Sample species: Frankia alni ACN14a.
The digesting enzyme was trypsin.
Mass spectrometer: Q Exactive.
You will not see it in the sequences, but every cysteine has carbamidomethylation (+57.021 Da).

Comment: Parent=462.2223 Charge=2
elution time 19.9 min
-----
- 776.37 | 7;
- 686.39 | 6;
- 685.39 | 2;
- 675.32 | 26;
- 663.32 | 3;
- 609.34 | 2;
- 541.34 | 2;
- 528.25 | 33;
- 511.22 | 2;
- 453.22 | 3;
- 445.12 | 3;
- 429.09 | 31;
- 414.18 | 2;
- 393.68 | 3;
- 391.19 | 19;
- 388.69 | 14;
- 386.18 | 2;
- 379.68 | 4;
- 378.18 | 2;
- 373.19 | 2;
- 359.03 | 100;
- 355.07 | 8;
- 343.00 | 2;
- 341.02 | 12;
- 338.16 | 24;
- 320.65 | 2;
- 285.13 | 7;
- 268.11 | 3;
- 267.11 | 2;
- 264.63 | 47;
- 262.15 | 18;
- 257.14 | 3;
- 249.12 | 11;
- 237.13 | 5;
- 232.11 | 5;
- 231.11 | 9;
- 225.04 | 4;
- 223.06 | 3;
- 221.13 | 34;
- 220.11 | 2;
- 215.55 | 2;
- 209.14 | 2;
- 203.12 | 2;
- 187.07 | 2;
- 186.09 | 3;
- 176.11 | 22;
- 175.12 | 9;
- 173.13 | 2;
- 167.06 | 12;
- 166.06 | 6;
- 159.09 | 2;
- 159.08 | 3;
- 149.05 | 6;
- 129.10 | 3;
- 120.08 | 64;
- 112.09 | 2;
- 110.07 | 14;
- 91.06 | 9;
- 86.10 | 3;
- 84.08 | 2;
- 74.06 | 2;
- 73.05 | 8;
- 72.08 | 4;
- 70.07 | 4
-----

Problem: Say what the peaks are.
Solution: y(1) (175.12) | y(2) (262.15) | y(3) (391.19) | y(4) (528.25) | y(4)^2+ (264.63) | y(5) (675.32) | y(5)^2+ (338.16) | y(6) (776.37) | y(6)^2+ (388.69) | b(2) (249.12) | y(3)-H2O (373.19) | y(4)-NH3 (511.22) | y(6)-H2O^2+ (379.68) | b(2)-H2O (231.11) | b(3)-H2O (378.18) | a(2) (221.13) | precursor-H2O^2+ (453.22) | FH-CO internal (257.14) | HE internal (267.11) | FH internal (285.13) | TFH internal (386.18) | FHE internal (414.18) | imm T (74.06) | imm H (110.07) | imm R-NH3 (112.09) | imm F (120.08)

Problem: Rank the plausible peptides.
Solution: FTFHESR (confidence 0.99)

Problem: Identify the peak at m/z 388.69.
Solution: The peak at m/z 388.69 is the ion y(6)^2+, which here means the last 6 residues (TFHESR), charge 2+.

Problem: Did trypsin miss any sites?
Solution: Zero.